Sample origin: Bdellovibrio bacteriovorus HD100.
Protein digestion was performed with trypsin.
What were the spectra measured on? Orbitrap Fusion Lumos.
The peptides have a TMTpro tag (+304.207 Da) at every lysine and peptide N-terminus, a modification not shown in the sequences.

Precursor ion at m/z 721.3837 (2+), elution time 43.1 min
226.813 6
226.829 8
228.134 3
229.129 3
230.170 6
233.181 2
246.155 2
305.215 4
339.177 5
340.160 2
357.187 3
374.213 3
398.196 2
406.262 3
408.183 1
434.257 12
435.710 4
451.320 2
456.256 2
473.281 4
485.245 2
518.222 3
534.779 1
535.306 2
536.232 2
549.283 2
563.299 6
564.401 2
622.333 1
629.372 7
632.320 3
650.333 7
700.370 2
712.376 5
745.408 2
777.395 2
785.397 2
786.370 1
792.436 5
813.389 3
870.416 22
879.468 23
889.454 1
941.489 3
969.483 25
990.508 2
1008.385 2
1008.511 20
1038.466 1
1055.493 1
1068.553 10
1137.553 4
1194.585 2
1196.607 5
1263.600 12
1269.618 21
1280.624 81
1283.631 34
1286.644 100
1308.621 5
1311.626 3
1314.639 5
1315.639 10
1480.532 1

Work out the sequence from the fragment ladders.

The precursor at m/z 721.3837, charge 2+, has a neutral mass of 1440.753 Da.

y-ion ladder, read starting at the C-terminus, from H2O plus a proton (19.018):
y2 246.155: +227.137 = tentatively A + R, or L/I + N, or Q + V, order unknown
y3 374.213: +128.058 = Q
y4 473.281: +99.068 = V
y? 629.372: +156.091 = tentatively R, or G + V, order unknown
y? 792.436: +163.064 = Y
y? 879.468: +87.032 = S
y? 1008.511: +129.043 = E
Spacing between the final y ion and MH+: 433.25 = E with the terminal +304.21

Reading the b ions from the N-terminus, with a proton (1.007) as the start:
b1 434.257: +433.250 = E with the terminal +304.21
b2 563.299: +129.042 = E
b3 650.333: +87.034 = S
b4 813.389: +163.056 = Y
b5 870.416: +57.027 = G
b6 969.483: +99.067 = V
b7 1068.553: +99.070 = V
b8 1196.607: +128.054 = Q
Last b ion to whole peptide (MH+, less water): 227.14 = tentatively A + R, or L/I + N, or Q + V, order unknown

Sequence with mass gaps: EESYGVVQ[227.137 Da].

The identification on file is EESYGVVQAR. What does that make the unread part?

227.137 Da is AR, whose residues add up to 227.138.
The whole peptide comes to 1440.753 Da, against 1440.753 measured.

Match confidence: 0.99
Fragment matches:
246.155: y2
374.213: y3
473.281: y4
629.372: y6
792.436: y7
879.468: y8
1008.511: y9
434.257: b1
563.299: b2
650.333: b3
813.389: b4
870.416: b5
969.483: b6
1068.553: b7
1196.607: b8
229.129: y2-NH3
357.187: y3-NH3
456.256: y4-NH3
990.508: y9-H2O
632.320: b3-H2O
406.262: a1
535.306: a2
622.333: a3
785.397: a4
941.489: a6
712.376: precursor-H2O^2+
305.215: tag ion